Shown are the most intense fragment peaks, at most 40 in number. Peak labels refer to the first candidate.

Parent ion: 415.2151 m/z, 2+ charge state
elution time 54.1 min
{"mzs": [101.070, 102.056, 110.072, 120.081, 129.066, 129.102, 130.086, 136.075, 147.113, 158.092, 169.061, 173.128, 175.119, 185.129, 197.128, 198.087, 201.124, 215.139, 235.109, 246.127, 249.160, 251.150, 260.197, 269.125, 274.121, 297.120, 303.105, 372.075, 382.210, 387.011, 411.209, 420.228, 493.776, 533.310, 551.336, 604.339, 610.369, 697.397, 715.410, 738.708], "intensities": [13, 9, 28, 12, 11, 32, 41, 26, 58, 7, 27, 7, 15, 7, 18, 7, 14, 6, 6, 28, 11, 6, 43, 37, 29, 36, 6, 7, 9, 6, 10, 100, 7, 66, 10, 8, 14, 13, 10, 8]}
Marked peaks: y1 +K 147.113, y2 +I 260.197, y3 +C[Carbamidomethyl] 420.228, y4 +L 533.310, b2 +[Gln->pyro-Glu]-QG 169.061, b4 +GA 297.120, y1-18 129.102, y1-17 130.086, a3 198.087, a4 269.125, internal GA 129.066, internal AL 185.129, internal LC[Carbamidomethyl]-28 246.127, internal LC[Carbamidomethyl] 274.121, Imm-Q 101.070
Likeliest peptide: [Gln->pyro-Glu]-QGGALC[Carbamidomethyl]IK (0.99)
Share of listed intensity explained: 66% | Bonds covered: 5 of 7 | Source protein: Dynein axonemal heavy chain 7 (Dhc36C, A0A6H2EJG3) | Residues: 3045-3052 | Protein's organism: Drosophila melanogaster | Observed mass: 828.416 Da

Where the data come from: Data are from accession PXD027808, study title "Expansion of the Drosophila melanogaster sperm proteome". This one is from Drosophila melanogaster. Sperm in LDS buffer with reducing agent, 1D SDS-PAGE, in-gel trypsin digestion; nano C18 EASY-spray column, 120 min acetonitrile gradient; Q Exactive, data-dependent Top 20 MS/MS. Sample details: strain: w1118; material: sperm from seminal vesicles; time: 7 days old; medium: cornmeal medium. Proteins were subjected to digestion with trypsin. Acquisition instrument: Q Exactive.